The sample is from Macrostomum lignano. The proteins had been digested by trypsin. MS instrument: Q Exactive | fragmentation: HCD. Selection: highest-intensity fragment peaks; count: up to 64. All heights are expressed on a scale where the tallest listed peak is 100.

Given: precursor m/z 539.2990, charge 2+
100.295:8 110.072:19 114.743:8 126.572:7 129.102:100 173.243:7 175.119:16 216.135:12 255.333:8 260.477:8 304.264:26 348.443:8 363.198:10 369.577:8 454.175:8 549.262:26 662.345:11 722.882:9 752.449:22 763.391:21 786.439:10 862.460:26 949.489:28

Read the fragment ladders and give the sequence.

From precursor m/z 539.2990 and charge 2+, the neutral mass comes to 1076.583 Da.

y series | from C-terminus | start H2O + H+ (19.018):
y1 175.119: +156.101 = R
y3 363.198: +188.079 = possibly G + M, or S + T (order not shown)
y(n) 549.262: +186.064 = possibly W, or A + D, or E + G (order not shown)
y(n) 662.345: +113.083 = L/I
y(n) 763.391: +101.046 = T
y(n) 862.460: +99.069 = V
y(n) 949.489: +87.029 = S
MH+ exceeds the last y ion by 128.10, corresponding to K

The steps fix KSVTL(186.064 Da)(188.079 Da)R, where a mass stands for residues that they leave open. Each L may be isoleucine.

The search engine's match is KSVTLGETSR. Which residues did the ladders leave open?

The gap of 186.064 is GE, calculated 186.064.
The gap of 188.079 is TS, calculated 188.080.
Peptide mass: 1076.583 Da (calculated).

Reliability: almost certain
Assignments: 175.119 y1, 216.135 b2, 363.198 y3, 549.262 y5, 662.345 y6, 763.391 y7, 862.460 y8, 949.489 y9